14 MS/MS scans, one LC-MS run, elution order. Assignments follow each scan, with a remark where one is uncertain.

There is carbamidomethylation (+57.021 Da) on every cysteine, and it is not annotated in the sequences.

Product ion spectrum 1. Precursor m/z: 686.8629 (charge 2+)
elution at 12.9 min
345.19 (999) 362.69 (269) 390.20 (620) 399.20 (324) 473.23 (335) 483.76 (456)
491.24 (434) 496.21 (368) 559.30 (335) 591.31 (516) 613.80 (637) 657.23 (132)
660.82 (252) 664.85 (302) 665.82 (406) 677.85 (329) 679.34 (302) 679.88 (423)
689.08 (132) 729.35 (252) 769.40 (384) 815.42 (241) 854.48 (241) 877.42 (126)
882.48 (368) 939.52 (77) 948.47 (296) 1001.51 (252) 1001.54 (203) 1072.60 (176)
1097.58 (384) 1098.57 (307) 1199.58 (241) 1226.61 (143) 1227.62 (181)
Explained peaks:
390.20 → y3 +NEK
491.24 → y4 +T
815.42 → y7 +PNL
345.19 → b3 +RST
769.40 → b7
882.48 → b8 +L
1097.58 → b10 +TN
1226.61 → b11 +E
613.80 → b11(2+)
473.23 → y4-18
1199.58 → y11-17
483.76 → b9-17(2+)
854.48 → a8
677.85 → precursor-18(2+)
1227.62 → b11 isotope
Best candidate: RSTVNPNLTNEK
Estimated confidence: 99%
Not ruled out: none
PTMs: none | Residues the ladder does not order: R1-T3, V4-N5, P6-N7

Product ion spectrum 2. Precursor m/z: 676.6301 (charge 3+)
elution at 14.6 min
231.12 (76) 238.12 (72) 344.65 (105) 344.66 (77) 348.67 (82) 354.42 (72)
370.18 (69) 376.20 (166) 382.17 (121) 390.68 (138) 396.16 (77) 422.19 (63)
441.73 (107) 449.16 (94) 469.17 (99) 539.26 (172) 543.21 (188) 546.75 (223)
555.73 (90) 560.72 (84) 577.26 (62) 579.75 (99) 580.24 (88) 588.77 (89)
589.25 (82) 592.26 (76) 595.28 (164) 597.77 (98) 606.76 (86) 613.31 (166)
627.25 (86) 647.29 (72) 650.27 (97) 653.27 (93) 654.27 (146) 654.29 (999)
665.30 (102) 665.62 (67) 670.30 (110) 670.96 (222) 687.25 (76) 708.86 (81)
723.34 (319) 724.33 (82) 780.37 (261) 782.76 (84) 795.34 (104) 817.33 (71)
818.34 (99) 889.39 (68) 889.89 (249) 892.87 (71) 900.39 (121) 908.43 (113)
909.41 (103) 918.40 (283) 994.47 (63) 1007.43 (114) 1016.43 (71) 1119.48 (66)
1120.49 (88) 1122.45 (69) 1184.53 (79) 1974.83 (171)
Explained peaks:
539.26 → y4
654.29 → y5 +D
817.33 → y6 +Y
918.40 → y7 +T
1119.48 → y9 +NS
653.27 → y11(2+) +GQ(+0.98)
892.87 → y15(2+)
595.28 → b5
723.34 → b6 +Q
780.37 → b7 +G
390.68 → b7(2+)
909.41 → b8 +Q(+0.98)
555.73 → b10(2+) +NS
900.39 → y7-18
577.26 → b5-18
382.17 → b7-17(2+)
818.34 → b14-17(2+)
670.96 → precursor-17(3+)
Best candidate: RSYSTQGQ(+0.98)NSTYDYSNR
Estimated confidence: 90%
Not ruled out: none
PTMs: deamidation on Q8 | Protein's organism: Flavobacterium johnsoniae | Residues the ladder does not order: R1-S2, Y3-T5, N9-S10, Y14-R17

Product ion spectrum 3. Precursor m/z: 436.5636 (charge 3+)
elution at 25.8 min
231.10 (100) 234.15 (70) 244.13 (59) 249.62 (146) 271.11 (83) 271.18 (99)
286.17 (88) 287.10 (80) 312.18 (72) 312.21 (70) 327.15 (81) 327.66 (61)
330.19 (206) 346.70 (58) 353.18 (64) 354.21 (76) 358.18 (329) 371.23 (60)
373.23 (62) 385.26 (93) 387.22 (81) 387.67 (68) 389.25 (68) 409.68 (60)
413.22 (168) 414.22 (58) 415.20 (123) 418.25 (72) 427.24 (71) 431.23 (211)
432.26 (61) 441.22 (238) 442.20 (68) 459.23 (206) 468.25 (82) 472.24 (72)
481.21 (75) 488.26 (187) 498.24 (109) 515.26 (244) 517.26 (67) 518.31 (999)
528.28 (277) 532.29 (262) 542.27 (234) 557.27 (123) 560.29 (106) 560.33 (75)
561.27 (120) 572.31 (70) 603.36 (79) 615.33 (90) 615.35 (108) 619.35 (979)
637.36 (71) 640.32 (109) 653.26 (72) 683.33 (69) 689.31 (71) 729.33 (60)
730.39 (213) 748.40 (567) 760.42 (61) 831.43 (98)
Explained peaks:
371.23 → y3 +T(-18.01)IR
518.31 → y4 +F
619.35 → y5 +T
748.40 → y6 +E
358.18 → b4
459.23 → b5 +T
560.29 → b6 +T
689.31 → b7 +E
271.18 → y2-17
354.21 → y3-17
730.39 → y6-18
831.43 → y7-18
441.22 → b5-18
442.20 → b5-17
542.27 → b6-18
431.23 → a5
Best candidate: RGSGTTETFT(-18.01)IR
Estimated confidence: 85%
Not ruled out: none
PTMs: dehydration on T10 | Protein's organism: Flavobacterium johnsoniae | Residues the ladder does not order: R1-G4, T10-R12

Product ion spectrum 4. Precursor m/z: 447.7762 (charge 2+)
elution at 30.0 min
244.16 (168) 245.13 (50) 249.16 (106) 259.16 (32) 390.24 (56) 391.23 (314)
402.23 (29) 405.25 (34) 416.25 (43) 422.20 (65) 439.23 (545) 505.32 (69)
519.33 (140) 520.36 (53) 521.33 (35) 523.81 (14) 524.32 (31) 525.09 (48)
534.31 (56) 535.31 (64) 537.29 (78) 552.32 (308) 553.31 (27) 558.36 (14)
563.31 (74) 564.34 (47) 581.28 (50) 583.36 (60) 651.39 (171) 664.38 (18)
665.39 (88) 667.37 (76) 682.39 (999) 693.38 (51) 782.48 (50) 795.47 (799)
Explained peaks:
244.16 → y2 +PK
391.23 → y3 +F
519.33 → y4 +K
682.39 → y5 +Y
795.47 → y6 +I
651.39 → b5
245.13 → internal FP
439.23 → internal YKF
552.32 → internal IYKF
Best candidate: VIYKFPK
Estimated confidence: 99%
Not ruled out: none
PTMs: none | Protein's organism: Flavobacterium johnsoniae | Residues the ladder does not order: P6-K7

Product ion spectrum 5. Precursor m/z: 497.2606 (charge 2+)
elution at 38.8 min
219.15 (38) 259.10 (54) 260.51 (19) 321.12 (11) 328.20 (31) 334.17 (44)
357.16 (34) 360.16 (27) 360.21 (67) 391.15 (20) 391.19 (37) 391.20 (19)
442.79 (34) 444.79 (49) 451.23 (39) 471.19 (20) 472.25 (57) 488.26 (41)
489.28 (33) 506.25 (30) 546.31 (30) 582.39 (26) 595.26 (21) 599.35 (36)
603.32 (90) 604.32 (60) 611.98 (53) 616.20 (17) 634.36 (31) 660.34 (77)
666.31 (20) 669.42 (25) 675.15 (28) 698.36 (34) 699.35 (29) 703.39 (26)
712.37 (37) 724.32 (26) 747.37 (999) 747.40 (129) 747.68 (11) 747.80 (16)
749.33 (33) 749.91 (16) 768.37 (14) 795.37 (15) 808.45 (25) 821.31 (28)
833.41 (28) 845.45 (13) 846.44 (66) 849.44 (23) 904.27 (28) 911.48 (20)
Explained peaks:
489.28 → y5
546.31 → y6 +G
603.32 → y7 +G
660.34 → y8 +G
747.37 → y9 +S
846.44 → y10 +V
334.17 → b3 +FVS
391.19 → b4 +G
328.20 → y3-17
472.25 → y5-17
219.15 → a2
488.26 → precursor-18(2+)
Best candidate: FVSGGGSGIGR
Estimated confidence: 99%
Not ruled out: none
PTMs: none | Residues the ladder does not order: S7-R11

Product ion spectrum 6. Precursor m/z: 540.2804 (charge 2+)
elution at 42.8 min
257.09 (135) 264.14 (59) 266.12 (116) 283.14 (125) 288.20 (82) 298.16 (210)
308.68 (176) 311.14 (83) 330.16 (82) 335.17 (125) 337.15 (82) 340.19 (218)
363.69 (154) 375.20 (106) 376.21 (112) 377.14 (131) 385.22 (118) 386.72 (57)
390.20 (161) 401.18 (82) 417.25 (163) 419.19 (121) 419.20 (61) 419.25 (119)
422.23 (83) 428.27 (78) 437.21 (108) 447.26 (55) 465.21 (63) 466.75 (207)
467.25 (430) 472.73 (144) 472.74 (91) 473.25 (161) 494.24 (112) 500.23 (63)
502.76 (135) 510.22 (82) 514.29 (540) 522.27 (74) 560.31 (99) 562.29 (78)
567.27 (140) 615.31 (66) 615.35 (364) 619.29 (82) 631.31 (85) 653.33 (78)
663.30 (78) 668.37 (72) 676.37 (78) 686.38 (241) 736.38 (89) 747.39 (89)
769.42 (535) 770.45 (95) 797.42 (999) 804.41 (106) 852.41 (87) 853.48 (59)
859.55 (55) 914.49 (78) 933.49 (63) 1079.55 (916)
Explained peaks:
288.20 → y2 +IR
417.25 → y3 +E
514.29 → y4 +P
615.35 → y5 +T
686.38 → y6 +A
769.42 → y7 +T(-18.01)
385.22 → y7(2+)
466.75 → y8(2+) +Y
311.14 → b2 +FY
465.21 → b4 +T(-18.01)A
663.30 → b6 +TP
668.37 → y6-18
376.21 → y7-18(2+)
914.49 → y8-18
283.14 → a2
437.21 → a4
1079.55 → precursor
340.19 → internal PEI
Best candidate: FYT(-18.01)ATPEIR
Estimated confidence: 90%
Not ruled out: none
PTMs: dehydration on T3 | Protein's organism: Flavobacterium johnsoniae | Residues the ladder does not order: I8-R9

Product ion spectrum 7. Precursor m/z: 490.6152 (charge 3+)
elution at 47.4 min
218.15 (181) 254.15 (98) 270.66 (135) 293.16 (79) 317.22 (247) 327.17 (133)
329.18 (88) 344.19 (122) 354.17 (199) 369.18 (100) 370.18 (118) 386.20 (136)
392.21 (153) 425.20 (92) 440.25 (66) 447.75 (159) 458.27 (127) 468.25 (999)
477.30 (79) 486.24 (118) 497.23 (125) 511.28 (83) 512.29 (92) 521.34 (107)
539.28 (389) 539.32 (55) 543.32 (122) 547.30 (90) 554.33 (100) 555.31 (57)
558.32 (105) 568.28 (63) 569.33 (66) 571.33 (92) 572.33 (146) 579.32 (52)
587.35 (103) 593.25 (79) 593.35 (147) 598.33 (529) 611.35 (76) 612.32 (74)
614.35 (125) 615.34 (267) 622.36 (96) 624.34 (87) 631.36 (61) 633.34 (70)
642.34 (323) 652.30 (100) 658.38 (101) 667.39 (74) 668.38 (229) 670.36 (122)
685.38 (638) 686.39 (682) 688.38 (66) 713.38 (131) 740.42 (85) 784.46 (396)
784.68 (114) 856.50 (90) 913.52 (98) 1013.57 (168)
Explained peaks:
218.15 → y2 +AK
317.22 → y3 +V
614.35 → y6 +S(-18.01)ID
685.38 → y7 +A
784.46 → y8 +V
1013.57 → y11 +TGA
344.19 → b3 +KTN
558.32 → b5 +LT
615.34 → b6 +G
686.39 → b7 +A
856.50 → b9 +VA
667.39 → y7-18
447.75 → y10-18(2+)
555.31 → y12-17(2+)
327.17 → b3-17
440.25 → b4-17
270.66 → b5-18(2+)
668.38 → b7-18
511.28 → b11-17(2+)
587.35 → a6
369.18 → internal AS(-18.01)ID
Best candidate: KTNLTGAVAS(-18.01)IDVAK
Estimated confidence: 50%
Not ruled out: KTNLTGAVASID(-18.01)VAK, 40%

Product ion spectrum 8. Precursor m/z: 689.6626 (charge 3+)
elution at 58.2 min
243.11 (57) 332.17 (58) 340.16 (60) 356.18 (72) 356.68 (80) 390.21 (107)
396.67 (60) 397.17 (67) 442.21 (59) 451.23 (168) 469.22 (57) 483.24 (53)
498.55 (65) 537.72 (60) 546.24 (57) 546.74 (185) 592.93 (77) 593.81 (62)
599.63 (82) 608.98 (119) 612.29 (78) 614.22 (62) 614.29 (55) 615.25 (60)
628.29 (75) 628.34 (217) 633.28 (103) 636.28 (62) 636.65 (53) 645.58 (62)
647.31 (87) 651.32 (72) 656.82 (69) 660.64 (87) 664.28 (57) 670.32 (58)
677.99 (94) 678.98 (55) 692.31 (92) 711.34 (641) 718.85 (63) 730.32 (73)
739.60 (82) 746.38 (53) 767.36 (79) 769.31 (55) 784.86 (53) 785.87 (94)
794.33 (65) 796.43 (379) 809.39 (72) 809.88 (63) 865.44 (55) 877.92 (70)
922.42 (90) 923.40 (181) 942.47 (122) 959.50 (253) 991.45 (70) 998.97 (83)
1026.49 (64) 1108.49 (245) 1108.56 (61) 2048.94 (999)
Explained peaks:
451.23 → y3 +FER
614.29 → y4 +Y
711.34 → y5 +P
356.18 → y5(2+)
922.42 → y7 +N(-17.03)N
1108.49 → y8 +W
636.28 → y9(2+) +Y
628.34 → b7
796.43 → b9 +PA
959.50 → b10 +Y
546.24 → y8-17(2+)
390.21 → b9-17(2+)
942.47 → b10-17
670.32 → b13-17(2+)
340.16 → internal NGAP
615.25 → internal PAYWN(-17.03)
Best candidate: KSVANGAPAYWN(-17.03)NPYFER
Estimated confidence: 20%
Not ruled out: KSVANGAPAYWNN(-17.03)PYFER, 20%

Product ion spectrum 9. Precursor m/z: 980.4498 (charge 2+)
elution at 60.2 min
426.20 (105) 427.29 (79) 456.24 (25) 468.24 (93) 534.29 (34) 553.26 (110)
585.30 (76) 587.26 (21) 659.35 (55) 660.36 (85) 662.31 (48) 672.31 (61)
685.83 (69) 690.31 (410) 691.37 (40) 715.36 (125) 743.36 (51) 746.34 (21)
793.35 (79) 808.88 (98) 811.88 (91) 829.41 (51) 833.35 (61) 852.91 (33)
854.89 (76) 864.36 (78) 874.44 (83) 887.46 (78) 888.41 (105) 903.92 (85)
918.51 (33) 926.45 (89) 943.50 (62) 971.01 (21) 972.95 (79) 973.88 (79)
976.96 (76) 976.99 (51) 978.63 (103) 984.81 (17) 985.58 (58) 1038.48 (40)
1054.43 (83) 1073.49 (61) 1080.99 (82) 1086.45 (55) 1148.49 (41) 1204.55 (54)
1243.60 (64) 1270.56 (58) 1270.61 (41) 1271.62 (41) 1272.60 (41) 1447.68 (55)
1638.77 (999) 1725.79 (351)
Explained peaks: no assignments
Best candidate: not identified

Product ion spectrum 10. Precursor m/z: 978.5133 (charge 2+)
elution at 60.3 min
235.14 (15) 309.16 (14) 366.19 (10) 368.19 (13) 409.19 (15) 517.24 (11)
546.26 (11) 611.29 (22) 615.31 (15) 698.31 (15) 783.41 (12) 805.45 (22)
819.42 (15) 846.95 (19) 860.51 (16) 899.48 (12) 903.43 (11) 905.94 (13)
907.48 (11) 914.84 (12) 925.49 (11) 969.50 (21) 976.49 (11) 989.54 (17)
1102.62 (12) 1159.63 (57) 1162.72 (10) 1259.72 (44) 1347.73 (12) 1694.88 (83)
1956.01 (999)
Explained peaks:
989.54 → y9
1102.62 → y10 +L
1159.63 → y11 +G
611.29 → b6
698.31 → b7 +S
1694.88 → b17
969.50 → precursor-18(2+)
1956.01 → precursor
Best candidate: YVGSGFSVGLQGSVN(+0.98)KIDK
Estimated confidence: 40%
Not ruled out: YVGSGFSVGLQ(+0.98)GSVNKIDK, 35%

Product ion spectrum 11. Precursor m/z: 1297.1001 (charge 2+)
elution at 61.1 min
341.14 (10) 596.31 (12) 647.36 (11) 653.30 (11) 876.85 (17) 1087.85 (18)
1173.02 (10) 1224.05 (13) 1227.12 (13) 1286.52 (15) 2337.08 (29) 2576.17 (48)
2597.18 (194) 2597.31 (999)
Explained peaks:
647.36 → y6
2337.08 → y23
1224.05 → y24-18(2+)
Best candidate: QQPDQIYN(+0.98)GANDDASGVTAVAQMAK
Estimated confidence: 40%
Not ruled out: QQPDQIYNGAN(+0.98)DDASGVTAVAQMAK, 10%

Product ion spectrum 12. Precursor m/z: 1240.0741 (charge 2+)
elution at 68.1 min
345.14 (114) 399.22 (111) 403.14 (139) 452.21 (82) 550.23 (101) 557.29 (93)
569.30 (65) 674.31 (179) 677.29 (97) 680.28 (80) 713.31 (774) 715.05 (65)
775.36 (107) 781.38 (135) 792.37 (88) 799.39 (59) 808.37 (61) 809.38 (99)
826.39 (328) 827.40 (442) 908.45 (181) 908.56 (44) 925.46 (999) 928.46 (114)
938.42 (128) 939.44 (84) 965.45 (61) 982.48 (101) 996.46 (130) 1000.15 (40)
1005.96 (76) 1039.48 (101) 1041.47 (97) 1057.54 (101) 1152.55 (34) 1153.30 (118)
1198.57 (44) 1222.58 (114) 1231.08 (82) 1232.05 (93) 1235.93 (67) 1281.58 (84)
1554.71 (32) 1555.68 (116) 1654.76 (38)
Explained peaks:
674.31 → y6
775.36 → y7 +T
938.42 → y8 +Y
1039.48 → y9 +T
1152.55 → y10 +I
1281.58 → y11 +E
1554.71 → y14 +GTD
827.40 → y15(2+) +V
713.31 → b7
826.39 → b8 +I
925.46 → b9 +V
982.48 → b10 +G
1198.57 → b12 +TD
939.44 → y17-18(2+)
996.46 → y18-18(2+)
452.21 → b5-18
808.37 → b8-18
809.38 → b8-17
908.45 → b9-17
965.45 → b10-17
1231.08 → precursor-18(2+)
403.14 → internal GTDE
Best candidate: LN(-17.03)GTTNEIVGTDEITYTNNSPDK
Estimated confidence: 35%
Not ruled out: none

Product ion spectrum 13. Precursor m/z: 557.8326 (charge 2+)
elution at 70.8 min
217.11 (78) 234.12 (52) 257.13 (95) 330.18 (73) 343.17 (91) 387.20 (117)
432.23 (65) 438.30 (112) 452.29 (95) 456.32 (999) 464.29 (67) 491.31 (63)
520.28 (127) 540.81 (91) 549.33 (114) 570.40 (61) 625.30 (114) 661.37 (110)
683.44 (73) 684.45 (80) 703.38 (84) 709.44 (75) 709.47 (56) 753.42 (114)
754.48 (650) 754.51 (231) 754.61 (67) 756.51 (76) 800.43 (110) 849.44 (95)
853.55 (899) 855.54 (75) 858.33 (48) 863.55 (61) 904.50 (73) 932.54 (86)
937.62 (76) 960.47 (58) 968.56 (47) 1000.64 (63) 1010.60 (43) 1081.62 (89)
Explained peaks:
456.32 → y4
683.44 → y6 +NL
754.48 → y7 +A
853.55 → y8 +V
432.23 → b4
968.56 → b9
234.12 → a2
549.33 → precursor-17(2+)
Best candidate: NFVANLPLVK
Estimated confidence: 99%
Not ruled out: none
PTMs: none | Protein's organism: Flavobacterium johnsoniae | Residues the ladder does not order: N1-F2, N5-L6, P7-V9

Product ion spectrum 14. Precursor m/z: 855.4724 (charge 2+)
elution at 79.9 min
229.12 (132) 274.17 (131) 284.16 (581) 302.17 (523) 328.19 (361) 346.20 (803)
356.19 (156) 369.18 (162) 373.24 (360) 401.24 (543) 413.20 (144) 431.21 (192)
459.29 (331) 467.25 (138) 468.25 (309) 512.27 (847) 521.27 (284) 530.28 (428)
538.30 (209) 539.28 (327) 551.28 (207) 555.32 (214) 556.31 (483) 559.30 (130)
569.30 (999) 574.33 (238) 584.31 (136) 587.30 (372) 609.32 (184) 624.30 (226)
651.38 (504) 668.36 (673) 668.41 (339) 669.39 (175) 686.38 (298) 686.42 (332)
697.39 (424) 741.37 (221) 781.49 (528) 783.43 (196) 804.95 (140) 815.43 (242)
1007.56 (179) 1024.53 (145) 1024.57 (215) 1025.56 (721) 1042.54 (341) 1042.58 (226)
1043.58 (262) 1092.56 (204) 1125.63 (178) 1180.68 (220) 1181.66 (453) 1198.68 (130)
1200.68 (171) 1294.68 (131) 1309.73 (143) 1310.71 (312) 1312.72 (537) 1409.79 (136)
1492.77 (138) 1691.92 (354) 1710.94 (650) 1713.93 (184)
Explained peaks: no assignments
Best candidate: no peptide assigned

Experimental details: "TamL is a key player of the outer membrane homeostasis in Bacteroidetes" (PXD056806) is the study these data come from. Source species: Flavobacterium johnsoniae. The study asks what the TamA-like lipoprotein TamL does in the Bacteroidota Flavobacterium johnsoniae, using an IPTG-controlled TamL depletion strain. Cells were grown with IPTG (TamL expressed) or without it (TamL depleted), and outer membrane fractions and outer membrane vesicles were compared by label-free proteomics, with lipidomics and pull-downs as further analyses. Recorded for this sample: medium: CYE medium. Proteins were subjected to digestion with trypsin. Data were collected on timsTOF Pro.